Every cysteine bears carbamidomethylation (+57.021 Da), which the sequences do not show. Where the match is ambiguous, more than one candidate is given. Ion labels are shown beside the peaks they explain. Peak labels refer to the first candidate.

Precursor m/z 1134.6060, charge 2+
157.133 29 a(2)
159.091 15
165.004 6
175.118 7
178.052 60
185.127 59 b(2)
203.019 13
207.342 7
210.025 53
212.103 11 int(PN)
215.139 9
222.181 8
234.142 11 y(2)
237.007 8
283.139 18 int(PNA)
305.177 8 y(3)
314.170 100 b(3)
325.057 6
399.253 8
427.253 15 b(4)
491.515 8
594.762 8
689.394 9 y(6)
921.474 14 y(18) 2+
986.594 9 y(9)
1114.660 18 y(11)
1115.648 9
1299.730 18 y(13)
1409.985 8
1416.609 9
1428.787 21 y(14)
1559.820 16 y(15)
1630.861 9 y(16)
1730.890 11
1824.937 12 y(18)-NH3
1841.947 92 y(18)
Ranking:
1. AIELPNAMENAGAALIREVASK (confident)
Molecular formula: C97H166N28O32S
Calculated monoisotopic mass: 2267.1944 Da
Matched intensity: 65%
Cleavages seen: 12 of 21

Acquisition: The sample was sourced from Arabidopsis thaliana. Protein cleavage by trypsin. MS instrument: Q Exactive.